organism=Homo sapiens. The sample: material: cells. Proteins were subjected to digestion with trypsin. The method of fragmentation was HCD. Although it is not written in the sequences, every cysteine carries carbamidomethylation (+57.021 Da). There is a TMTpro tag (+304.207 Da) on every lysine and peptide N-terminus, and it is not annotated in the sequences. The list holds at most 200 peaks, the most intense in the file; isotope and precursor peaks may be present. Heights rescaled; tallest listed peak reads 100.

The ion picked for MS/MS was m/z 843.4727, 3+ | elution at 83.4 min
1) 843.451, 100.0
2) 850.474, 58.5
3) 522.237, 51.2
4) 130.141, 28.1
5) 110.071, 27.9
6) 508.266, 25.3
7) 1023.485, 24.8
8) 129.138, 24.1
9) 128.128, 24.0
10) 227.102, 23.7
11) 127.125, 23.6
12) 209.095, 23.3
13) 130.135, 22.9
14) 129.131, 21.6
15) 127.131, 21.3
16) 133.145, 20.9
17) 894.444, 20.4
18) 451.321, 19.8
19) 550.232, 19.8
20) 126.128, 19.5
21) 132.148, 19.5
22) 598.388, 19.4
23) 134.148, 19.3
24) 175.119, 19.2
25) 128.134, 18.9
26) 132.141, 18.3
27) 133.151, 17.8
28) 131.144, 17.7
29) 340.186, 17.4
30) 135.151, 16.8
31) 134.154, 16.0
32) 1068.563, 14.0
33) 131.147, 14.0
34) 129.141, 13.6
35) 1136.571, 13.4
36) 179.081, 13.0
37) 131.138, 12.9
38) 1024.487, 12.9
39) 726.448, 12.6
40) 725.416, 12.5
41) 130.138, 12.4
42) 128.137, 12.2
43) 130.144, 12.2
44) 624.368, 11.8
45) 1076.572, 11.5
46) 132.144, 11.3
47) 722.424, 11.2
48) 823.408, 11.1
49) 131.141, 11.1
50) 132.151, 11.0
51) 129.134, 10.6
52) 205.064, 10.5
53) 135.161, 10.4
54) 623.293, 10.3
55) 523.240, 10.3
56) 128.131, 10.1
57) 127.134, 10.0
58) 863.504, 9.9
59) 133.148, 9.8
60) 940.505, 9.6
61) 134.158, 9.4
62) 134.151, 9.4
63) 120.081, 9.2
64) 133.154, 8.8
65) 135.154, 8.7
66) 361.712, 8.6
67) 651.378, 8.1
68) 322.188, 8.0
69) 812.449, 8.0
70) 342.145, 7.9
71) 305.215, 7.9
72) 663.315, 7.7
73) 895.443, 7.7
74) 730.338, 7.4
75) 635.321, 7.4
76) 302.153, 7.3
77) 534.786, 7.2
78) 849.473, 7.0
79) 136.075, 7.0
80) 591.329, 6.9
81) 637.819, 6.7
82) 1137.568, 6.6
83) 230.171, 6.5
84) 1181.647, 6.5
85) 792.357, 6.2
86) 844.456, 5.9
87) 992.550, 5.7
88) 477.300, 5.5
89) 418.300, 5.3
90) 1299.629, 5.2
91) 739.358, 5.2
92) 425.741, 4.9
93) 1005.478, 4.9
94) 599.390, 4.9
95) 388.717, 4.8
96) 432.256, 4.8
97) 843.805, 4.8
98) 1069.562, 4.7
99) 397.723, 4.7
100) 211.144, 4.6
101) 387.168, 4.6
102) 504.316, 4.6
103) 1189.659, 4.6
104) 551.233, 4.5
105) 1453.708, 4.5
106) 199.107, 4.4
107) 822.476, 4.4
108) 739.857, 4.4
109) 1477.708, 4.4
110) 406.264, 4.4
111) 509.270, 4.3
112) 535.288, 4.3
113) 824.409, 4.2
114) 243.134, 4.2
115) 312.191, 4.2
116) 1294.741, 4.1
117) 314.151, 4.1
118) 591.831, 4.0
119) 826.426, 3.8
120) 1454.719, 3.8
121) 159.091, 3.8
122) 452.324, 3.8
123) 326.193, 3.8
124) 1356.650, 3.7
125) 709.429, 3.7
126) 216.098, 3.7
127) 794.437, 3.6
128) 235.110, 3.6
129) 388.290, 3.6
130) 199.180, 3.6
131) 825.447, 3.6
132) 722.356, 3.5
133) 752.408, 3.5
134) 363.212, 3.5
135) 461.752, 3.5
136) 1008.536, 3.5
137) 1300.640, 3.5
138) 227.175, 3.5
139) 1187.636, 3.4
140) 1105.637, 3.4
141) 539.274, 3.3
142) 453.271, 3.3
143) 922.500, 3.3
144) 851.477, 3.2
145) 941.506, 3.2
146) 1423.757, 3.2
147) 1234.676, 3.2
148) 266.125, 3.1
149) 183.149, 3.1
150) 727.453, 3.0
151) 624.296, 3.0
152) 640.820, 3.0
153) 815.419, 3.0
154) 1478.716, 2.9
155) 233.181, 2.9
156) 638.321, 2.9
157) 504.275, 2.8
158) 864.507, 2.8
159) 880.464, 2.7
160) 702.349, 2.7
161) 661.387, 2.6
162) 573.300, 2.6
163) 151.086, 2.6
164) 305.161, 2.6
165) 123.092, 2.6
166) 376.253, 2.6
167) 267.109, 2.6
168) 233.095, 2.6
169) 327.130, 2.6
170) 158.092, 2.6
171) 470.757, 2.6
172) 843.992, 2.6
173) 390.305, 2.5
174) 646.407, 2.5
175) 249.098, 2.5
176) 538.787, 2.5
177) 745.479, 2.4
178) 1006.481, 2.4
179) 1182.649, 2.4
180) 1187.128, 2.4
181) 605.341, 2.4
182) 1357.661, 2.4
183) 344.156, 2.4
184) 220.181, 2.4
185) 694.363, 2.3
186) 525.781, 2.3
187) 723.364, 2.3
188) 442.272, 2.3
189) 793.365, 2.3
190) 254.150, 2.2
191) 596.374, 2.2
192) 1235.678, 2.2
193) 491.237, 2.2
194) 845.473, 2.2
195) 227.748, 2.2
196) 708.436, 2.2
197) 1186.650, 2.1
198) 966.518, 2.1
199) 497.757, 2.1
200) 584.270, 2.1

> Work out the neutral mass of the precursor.
First m/z − 1.00728, then × 3: 2527.396 Da.

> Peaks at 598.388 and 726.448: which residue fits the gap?
The step is 128.060; glutamine (Q) has residue mass 128.059 and matches it.

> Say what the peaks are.
451.321 y1 +K, 598.388 y2 +F, 726.448 y3 +Q, 863.504 y4 +H, 432.256 y4^2+, 992.550 y5 +E, 1105.637 y6 +L, 1234.676 y7 +E, 406.264 b1 +T, 477.300 b2 +A, 624.368 b3 +F, 725.416 b4 +T, 812.449 b5 +S, 940.505 b6 +Q, 1068.563 b7 +Q, 1181.647 b8 +L, 1294.741 b9 +L, 708.436 y3-H2O, 709.429 y3-NH3, 850.474 y11-NH3^2+, 794.437 b5-H2O, 922.500 b6-H2O, 596.374 a3, 344.156 internal SQQ, 110.071 immonium H, 120.081 immonium F, 305.215 cleaved tag, 126.128 reporter, 127.125 reporter, 127.131 reporter, 127.134 reporter, 128.128 reporter, 128.131 reporter, 128.134 reporter, 128.137 reporter, 129.131 reporter, 129.134 reporter, 129.138 reporter, 129.141 reporter, 130.135 reporter, 130.138 reporter, 130.141 reporter, 130.144 reporter, 131.138 reporter, 131.141 reporter, 131.144 reporter, 131.147 reporter, 132.141 reporter, 132.144 reporter, 132.148 reporter, 132.151 reporter, 133.145 reporter, 133.148 reporter, 133.151 reporter, 133.154 reporter, 134.148 reporter, 134.151 reporter, 134.154 reporter, 134.158 reporter, 135.151 reporter, 135.154 reporter, 135.161 reporter, 452.324 y1 M+1, 599.390 y2 M+1, 727.453 y3 M+1, 864.507 y4 M+1, 941.506 b6 M+1, 1069.562 b7 M+1, 1182.649 b8 M+1, 1235.678 y7 M+1

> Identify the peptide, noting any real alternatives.
  TAFTSQQLLELEHQFK [99%]

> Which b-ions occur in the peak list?
b1, b2, b3, b4, b5, b6, b7, b8 and b9.

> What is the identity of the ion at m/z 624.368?
What appears at m/z 624.368 is b3, namely the first 3 residues (TAF), charge 1+.